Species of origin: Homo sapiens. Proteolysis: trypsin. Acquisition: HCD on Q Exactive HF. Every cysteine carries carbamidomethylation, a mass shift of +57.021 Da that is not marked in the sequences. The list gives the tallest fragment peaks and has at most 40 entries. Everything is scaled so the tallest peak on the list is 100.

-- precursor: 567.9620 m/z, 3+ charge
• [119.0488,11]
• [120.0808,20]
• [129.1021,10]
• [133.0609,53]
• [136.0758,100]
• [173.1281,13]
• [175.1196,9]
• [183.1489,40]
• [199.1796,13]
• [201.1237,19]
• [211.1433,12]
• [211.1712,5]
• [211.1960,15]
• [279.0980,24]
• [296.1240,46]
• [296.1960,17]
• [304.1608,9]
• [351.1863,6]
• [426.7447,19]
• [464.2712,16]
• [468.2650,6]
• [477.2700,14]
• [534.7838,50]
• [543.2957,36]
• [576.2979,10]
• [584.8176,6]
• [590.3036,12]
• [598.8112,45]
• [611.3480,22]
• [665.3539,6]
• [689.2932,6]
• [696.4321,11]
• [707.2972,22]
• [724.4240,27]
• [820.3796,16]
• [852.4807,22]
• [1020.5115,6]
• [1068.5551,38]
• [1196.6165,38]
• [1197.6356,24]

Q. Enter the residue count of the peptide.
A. 14 residues in total.

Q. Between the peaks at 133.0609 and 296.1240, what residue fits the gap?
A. They sit 163.0631 apart, and that matches tyrosine (Y) (residue mass 163.0633).

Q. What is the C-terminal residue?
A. Asparagine, i.e. N.

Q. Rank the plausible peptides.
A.
- RGHLFLQTDQPIYN, very strong

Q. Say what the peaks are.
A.
imm. F	120.0808
y1	133.0609
imm. Y	136.0758
int PI-28	183.1489
int PI	211.1433
y2-17	279.0980
y2	296.1240
b3	351.1863
b7^2	426.7447
b4	464.2712
b8-18^2	468.2650
b8^2	477.2700
b9^2	534.7838
b10-17^2	590.3036
b10^2	598.8112
b5	611.3480
a6	696.4321
b6	724.4240
b7	852.4807
b9	1068.5551
b10	1196.6165